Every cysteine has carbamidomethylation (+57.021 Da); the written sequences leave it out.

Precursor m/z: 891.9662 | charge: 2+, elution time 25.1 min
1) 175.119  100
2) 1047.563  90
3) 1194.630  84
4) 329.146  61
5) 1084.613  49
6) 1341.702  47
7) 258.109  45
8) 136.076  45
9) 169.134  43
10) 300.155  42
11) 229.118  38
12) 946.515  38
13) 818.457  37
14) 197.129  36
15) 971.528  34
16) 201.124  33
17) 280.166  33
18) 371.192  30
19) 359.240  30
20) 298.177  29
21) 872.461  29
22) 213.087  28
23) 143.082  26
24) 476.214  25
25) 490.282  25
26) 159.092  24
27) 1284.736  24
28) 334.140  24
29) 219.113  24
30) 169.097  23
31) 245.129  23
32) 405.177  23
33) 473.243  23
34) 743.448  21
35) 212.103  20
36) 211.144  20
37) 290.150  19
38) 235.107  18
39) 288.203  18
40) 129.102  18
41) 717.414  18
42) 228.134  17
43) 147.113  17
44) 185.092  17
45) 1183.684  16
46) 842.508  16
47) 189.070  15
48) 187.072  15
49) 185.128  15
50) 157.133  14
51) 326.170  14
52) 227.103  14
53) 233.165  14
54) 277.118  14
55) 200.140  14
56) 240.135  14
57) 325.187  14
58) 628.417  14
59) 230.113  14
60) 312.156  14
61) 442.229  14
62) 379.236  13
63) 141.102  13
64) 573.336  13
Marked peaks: {"y1": 175.12, "y2": 288.20, "y3": 359.24, "y4": 490.28, "y6": 717.41, "y7": 818.46, "y8": 946.52, "y9": 1047.56, "y10": 1194.63, "y11": 1341.70, "b2": 143.08, "b4": 371.19, "b5": 442.23, "internal AID": 300.16, "internal DAF": 334.14}
Suggested sequence: AAIDAFFTQTNLMALR
Confidence in the match: 98%
Next best: nothing close
Elemental formula: C80H127N21O23S
Calculated mass: 1781.9134 Da
Precursor mass error: +2.5 ppm
Share of listed intensity explained: 35%
Bonds covered: 12 of 15
Precursor neutral mass: 1781.918 Da

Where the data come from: Cleavage enzyme: trypsin. Acquired on Q Exactive with HCD.